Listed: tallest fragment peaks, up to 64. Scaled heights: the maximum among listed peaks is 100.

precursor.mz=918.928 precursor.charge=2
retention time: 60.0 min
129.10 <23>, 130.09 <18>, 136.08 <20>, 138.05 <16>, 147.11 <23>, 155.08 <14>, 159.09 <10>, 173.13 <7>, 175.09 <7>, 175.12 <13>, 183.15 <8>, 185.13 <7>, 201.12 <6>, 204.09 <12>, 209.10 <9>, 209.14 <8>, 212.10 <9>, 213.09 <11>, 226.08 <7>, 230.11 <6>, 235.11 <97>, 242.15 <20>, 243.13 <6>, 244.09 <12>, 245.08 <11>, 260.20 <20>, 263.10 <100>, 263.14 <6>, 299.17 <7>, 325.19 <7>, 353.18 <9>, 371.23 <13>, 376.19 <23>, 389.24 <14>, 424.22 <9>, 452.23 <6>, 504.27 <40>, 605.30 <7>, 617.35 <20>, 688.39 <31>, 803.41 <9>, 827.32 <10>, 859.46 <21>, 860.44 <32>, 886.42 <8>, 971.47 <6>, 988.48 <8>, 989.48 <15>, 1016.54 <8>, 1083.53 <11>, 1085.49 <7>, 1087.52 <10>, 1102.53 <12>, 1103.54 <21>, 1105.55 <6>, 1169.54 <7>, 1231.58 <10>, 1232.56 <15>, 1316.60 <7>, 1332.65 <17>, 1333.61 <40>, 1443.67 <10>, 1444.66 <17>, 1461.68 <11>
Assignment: DFLQTENEGN(+0.98)AIDELK (0.95)
PTMs: deamidation on N10
Monoisotopic mass: 1835.8425 Da
Share of listed intensity explained: 69%
Backbone bonds with an ion: 13 of 15
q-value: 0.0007
Protein: Uncharacterized protein (JEQ12_011130, A0A6P3EQJ2)
Residues: 49-64
Protein's organism: Ovis aries
Marked peaks: 147.11 y1, 260.20 y2, 389.24 y3, 504.27 y4, 617.35 y5, 688.39 y6, 803.41 y7, 860.44 y8, 989.48 y9, 1103.54 y10, 1232.56 y11, 1461.68 y13, 263.10 b2, 376.19 b3, 605.30 b5, 1333.61 b12, 129.10 y1-H2O, 130.09 y1-NH3, 371.23 y3-H2O, 971.47 y9-H2O, 1085.49 y10-H2O, 1316.60 y12-NH3, 1443.67 y13-H2O, 1444.66 y13-NH3, 235.11 a2, 185.13 int. AI, 212.10 int. QT-H2O, 226.08 int. EN-H2O, 230.11 int. QT, 242.15 int. LQ, 243.13 int. EL, 244.09 int. EN, 245.08 int. DE

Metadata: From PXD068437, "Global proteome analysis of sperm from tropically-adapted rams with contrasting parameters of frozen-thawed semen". Material from Ovis aries was analysed. Recorded for this sample: strain: hair sheep. Protease for the digest: trypsin. Tandem mass spectra were obtained on Q Exactive Plus.